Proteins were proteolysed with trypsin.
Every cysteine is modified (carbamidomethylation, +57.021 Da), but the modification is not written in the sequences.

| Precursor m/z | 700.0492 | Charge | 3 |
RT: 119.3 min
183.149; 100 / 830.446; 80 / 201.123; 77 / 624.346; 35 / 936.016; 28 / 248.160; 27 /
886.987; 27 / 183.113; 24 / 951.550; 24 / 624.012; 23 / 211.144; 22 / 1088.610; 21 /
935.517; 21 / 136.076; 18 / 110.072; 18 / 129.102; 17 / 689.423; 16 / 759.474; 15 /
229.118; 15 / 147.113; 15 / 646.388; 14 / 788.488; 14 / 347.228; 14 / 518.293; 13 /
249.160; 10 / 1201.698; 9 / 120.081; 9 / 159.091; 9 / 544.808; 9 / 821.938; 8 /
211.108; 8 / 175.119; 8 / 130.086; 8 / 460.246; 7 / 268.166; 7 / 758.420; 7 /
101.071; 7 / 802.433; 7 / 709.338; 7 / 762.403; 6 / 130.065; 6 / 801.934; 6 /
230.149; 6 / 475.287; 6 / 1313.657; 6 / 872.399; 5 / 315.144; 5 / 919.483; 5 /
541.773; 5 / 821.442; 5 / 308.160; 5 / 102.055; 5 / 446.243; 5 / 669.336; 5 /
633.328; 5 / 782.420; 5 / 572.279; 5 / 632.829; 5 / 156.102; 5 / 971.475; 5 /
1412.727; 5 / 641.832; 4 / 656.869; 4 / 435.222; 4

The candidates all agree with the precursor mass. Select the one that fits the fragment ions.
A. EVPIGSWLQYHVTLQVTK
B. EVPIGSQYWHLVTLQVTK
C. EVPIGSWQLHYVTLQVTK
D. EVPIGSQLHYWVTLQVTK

Option C. How many b and y ions match? 14 for A, 12 for B, 16 for C and 12 for D.

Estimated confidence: 99%
Fragment annotation:
147.11,y1
248.16,y2
347.23,y3
475.29,y4
689.42,y6
788.49,y7
951.55,y8
1088.61,y9
544.81,y9(2+)
1201.70,y10
758.42,y12(2+)
801.93,y13(2+)
830.45,y14(2+)
886.99,y15(2+)
935.52,y16(2+)
624.01,y16(3+)
229.12,b2
129.10,y1-H2O
130.09,y1-NH3
230.15,y2-H2O
656.87,y11-NH3(2+)
821.44,y14-H2O(2+)
821.94,y14-NH3(2+)
211.11,b2-H2O
308.16,b3-H2O
102.06,a1
201.12,a2
183.15,int PI-CO
211.14,int PI
268.17,int PIG
315.14,int WQ
669.34,int PIGSWQ
101.07,immonium Q
110.07,immonium H
136.08,immonium Y
159.09,immonium W
624.35,y16(3+)+i
802.43,y13(2+)+i
936.02,y16(2+)+i